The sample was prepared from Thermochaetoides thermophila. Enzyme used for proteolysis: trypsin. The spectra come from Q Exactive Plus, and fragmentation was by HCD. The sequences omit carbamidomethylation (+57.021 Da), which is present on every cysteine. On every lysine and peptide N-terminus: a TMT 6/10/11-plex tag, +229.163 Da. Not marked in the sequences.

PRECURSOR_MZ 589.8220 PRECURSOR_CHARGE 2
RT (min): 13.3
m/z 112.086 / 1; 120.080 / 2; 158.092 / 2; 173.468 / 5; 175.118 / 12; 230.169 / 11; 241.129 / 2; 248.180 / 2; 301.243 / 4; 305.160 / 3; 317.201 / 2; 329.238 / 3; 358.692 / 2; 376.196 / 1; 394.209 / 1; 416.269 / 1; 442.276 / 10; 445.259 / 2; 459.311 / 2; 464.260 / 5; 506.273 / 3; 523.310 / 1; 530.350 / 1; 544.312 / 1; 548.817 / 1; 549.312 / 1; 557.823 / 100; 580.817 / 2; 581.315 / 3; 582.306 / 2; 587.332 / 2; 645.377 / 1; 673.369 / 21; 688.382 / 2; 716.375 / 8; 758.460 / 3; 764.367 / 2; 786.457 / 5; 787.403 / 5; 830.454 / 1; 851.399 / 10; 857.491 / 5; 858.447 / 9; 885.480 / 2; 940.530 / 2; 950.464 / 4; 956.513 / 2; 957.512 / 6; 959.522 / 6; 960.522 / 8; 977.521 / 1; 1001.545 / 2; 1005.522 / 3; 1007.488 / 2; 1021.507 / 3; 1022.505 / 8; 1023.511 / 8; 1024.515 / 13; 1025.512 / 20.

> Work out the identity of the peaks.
{"y1+ +R": 175.12, "y4+ +IAM(ox)": 506.27, "b1+ +S": 317.20, "b2+ +Q": 445.26, "b4+ +ID": 673.37, "b5+ +I": 786.46, "b6+ +A": 857.49, "y1-NH3+": 158.09, "y4-CH4SO+": 442.28, "y6-H2O+": 716.38, "y6-H2O++": 358.69, "b7-CH4SO+": 940.53, "a3+": 530.35, "a4+": 645.38, "a5+": 758.46, "p-CH4SO++": 557.82, "p-H2O++": 580.82, "imm. R-NH3": 112.09, "intact tag": 230.17}

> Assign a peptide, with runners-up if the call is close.
SQIDIAM(ox)R
Assignment confidence: 99%